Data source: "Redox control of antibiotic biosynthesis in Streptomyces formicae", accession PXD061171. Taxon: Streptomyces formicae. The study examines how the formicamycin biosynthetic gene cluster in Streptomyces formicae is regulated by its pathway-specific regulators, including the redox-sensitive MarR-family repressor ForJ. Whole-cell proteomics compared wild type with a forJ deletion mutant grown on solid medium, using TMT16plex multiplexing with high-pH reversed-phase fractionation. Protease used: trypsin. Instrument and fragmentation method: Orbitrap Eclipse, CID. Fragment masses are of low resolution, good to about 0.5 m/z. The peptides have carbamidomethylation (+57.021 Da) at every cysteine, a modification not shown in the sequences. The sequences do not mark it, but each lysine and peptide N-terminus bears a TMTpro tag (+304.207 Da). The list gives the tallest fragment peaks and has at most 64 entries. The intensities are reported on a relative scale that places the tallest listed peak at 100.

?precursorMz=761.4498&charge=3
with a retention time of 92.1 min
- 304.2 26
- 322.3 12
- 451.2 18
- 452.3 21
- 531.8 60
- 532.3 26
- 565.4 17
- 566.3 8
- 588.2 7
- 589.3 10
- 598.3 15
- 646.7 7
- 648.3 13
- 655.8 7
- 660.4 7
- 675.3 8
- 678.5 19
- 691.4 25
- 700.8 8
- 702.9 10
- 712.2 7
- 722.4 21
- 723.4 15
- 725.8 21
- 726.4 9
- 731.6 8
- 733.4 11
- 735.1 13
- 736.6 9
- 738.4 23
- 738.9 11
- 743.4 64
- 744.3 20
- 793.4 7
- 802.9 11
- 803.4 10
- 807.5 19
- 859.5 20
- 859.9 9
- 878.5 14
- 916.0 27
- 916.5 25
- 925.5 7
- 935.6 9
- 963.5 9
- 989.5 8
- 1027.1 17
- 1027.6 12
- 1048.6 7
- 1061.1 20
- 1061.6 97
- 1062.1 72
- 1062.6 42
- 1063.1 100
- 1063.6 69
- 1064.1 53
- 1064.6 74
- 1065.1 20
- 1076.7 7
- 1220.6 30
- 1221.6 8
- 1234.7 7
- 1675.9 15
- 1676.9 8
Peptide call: FLLEAGIGDVAVADRK (50%) or FLLEAGLGDVAVADRK (50%)
I/L variants: identical fragment masses.
Annotated peaks for the first candidate: y7++ (531.8), y7 (1062.6), b9 (1220.6), y15++ (916.0), y2++ (304.2), y12++ (738.4), b1 (452.3), y3 (722.4), y14++ (859.5), b3 (678.5), b4 (807.5), y1 (451.2), b2 (565.4), b14 (1675.9), b5 (878.5), y13++ (802.9), y11++ (702.9), y8++ (589.3), b12-H2O++ (736.6), b6 (935.6), y6 (963.5), b9 M+1 (1221.6), b14 M+1 (1676.9), y9 (1234.7), b7 (1048.6), y4 (793.4)